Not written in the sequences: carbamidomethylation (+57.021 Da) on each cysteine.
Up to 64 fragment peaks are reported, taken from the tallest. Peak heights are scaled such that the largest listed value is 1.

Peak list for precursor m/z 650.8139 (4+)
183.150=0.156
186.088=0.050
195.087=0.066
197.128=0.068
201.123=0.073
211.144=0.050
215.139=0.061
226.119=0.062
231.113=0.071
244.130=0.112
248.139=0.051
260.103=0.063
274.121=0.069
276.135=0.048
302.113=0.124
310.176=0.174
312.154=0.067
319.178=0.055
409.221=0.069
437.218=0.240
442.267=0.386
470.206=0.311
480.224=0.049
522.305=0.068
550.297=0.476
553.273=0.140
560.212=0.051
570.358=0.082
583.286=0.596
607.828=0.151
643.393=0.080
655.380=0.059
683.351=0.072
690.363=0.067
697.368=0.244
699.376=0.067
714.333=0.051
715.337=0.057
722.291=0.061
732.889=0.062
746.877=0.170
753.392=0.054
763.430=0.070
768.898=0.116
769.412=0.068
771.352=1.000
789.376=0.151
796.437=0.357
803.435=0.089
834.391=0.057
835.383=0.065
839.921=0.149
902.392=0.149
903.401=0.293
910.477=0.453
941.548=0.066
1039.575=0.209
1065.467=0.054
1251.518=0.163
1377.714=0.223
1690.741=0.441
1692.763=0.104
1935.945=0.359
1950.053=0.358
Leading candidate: LEGHIFVNPVDKDAYMGMLCYK
P(correct): 0.99
Modifications: only the fixed ones; Theoretical neutral mass: 2599.2273 Da; Intensity explained: 53%; Backbone bonds with an ion: 14 of 21
Peak labels: 195.087 [int GH], 197.128 [int PV], 215.139 [a2], 244.130 [int DK], 274.121 [int LC], 310.176 [y2], 312.154 [int PVD], 409.221 [a4], 437.218 [b4], 470.206 [y3], 522.305 [a5], 550.297 [b5], 583.286 [y4], 697.368 [b6], 714.333 [y5], 732.889 [b13 2+], 771.352 [y6], 796.437 [b7], 902.392 [y7], 910.477 [b8], 1065.467 [y8], 1251.518 [y10], 1690.741 [y14]

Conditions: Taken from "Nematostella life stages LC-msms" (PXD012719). The sample comes from Nematostella vectensis. The peptides result from digestion with trypsin. MS used: Q Exactive. The software merged each recognised isotope cluster into one peak at charge 1.